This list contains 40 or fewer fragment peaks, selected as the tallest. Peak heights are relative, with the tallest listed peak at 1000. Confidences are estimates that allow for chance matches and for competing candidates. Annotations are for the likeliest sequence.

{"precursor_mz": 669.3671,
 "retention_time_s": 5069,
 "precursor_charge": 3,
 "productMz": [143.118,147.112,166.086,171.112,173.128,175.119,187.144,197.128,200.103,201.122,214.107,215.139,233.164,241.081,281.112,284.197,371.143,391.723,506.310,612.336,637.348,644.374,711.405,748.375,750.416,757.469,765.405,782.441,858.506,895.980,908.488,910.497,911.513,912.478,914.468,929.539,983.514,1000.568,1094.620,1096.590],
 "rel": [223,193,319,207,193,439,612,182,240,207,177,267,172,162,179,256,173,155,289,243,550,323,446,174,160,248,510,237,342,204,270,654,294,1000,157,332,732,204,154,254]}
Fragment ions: y1 +R (175.119), y4 +AFL (506.310), y5 +M (637.348), y6 +Q (765.405), y7 +F (912.478), y8 +A (983.514), y9 +L (1096.590), b6 (612.336), b7 +V (711.405), b8 +A (782.441), b8^2+ (391.723), b9 +Q (910.497), b11 +LA (1094.620), y6-NH3 (748.375), internal-AV-CO (143.118), internal-AV (171.112), internal-LS-CO (173.128), internal-AQ (200.103), internal-LS (201.122)
Matches:
1. KLSPDAVAQLAFQMAFLR	99%
Backbone bonds with an ion: 10 of 17
From protein: Carnitine O-palmitoyltransferase 2, mitochondrial (Cpt2, P52825)
Residues: 460-477
Organism: Mus musculus
Measured neutral mass: 2005.079 Da

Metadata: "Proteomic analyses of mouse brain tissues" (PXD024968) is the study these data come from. The specimen is from Mus musculus. Protease used: trypsin. Acquisition details: instrument Q Exactive HF, fragmentation HCD.